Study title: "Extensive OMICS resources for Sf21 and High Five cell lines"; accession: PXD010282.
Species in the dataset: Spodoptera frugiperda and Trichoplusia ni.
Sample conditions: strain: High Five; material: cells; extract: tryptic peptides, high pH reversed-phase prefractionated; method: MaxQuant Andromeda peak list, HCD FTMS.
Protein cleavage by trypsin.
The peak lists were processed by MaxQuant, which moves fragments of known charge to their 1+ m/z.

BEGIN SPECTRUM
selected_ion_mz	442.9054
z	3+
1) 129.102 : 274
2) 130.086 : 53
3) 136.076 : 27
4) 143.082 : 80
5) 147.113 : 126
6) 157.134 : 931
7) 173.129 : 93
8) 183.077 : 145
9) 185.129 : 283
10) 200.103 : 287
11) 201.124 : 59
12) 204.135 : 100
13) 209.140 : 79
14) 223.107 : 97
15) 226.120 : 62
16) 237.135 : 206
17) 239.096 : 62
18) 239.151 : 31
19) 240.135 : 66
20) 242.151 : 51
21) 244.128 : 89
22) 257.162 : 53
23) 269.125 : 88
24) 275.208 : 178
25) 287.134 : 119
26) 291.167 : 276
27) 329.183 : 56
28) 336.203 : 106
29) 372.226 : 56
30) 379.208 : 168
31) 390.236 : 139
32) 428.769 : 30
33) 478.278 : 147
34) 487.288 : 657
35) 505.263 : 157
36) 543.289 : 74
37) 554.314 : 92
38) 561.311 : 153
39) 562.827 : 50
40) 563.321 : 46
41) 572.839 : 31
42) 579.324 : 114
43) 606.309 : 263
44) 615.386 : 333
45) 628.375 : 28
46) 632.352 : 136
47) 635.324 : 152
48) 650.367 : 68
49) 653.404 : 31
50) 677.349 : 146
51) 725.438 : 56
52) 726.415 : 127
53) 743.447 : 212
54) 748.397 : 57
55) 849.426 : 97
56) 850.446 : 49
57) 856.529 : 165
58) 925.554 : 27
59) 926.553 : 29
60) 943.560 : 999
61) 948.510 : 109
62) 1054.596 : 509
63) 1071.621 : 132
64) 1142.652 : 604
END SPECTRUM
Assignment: (carb)-VVHVTAATDDKK, 85%
Mods: carbamylation on the N-terminus; Precursor error: +0.3 ppm; Measured neutral mass: 1325.694 Da; Residues the ladder does not order: none
Fragment assignments: 147.113 is y1; 275.208 is y2; 390.236 is y3; 505.263 is y4; 606.309 is y5; 677.349 is y6; 748.397 is y7; 849.426 is y8; 948.510 is y9; 543.289 is y10++; 143.082 is b1; 242.151 is b2; 379.208 is b3; 478.278 is b4; 579.324 is b5; 650.367 is b6; 129.102 is y1-H2O; 130.086 is y1-NH3; 372.226 is y3-H2O; 244.128 is y4-H2O++; 561.311 is b5-H2O; 632.352 is b6-H2O; 336.203 is internal VHV